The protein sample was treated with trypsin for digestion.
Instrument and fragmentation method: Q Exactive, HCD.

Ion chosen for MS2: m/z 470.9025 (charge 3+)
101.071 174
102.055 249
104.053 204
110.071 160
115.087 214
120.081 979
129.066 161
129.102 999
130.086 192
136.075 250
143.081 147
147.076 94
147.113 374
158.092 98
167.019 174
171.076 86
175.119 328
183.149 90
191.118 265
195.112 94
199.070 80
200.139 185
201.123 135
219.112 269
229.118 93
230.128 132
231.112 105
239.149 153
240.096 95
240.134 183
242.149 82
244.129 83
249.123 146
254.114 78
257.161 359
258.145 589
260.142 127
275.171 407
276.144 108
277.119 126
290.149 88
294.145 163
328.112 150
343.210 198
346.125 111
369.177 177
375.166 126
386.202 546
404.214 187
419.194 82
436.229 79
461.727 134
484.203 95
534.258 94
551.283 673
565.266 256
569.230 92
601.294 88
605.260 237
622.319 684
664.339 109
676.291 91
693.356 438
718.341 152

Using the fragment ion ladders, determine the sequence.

With m/z 470.9025 and charge 3+, the precursor has a neutral mass of 1409.686 Da.

y ions in order from the C-terminus, measured from water plus a proton (19.018):
y1 147.113: +128.095 = K
y2 275.171: +128.058 = Q
y3 404.214: +129.043 = E
y4 551.283: +147.069 = F
y5 622.319: +71.036 = A
y6 693.356: +71.037 = A
MH+ exceeds the last y ion by 717.34, corresponding to a stretch that the mass alone does not identify

b ladder from the N-terminus, baseline proton = 1.007:
b2 260.142: +259.135 = a gap that may be K + M (this step gives no order)
b3 375.166: +115.024 = D
b5 605.260: +230.094 = a gap that may be E + T, or M + V (this step gives no order)
b6 718.341: +113.081 = L/I

These steps get as far as <259.135>D<230.094>LAAFEQK, leaving the gaps open. L stands for leucine or isoleucine, which have the same mass.

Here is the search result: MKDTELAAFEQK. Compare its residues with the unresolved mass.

Gap 259.135 -> MK (259.135)
Gap 230.094 -> TE (230.090)
The peptide's calculated mass is 1409.686 Da.

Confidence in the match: very high
Matched peaks: y1-H2O at 129.10 | Imm-F at 120.08 | y5 at 622.32 | y4 at 551.28 | y2-NH3 at 258.15 | y3-H2O at 386.20 | y6 at 693.36 | y2 at 275.17 | y1 at 147.11 | y2-H2O at 257.16 | int. AF at 219.11 | int. AF-CO at 191.12 | Imm-E at 102.06 | b5 at 605.26 | int. AA-CO at 115.09 | Imm-M at 104.05 | y1-NH3 at 130.09 | y3 at 404.21 | Imm-Q at 101.07 | b6 at 718.34 | int. DTE-H2O at 328.11 | int. AA at 143.08 | int. FE-CO at 249.12 | b2 at 260.14 | int. FE at 277.12 | b3 at 375.17 | int. DTE at 346.13 | y4++ at 276.14 | y4-NH3 at 534.26 | int. AAF at 290.15 | int. KD at 244.13 | int. AAFE at 419.19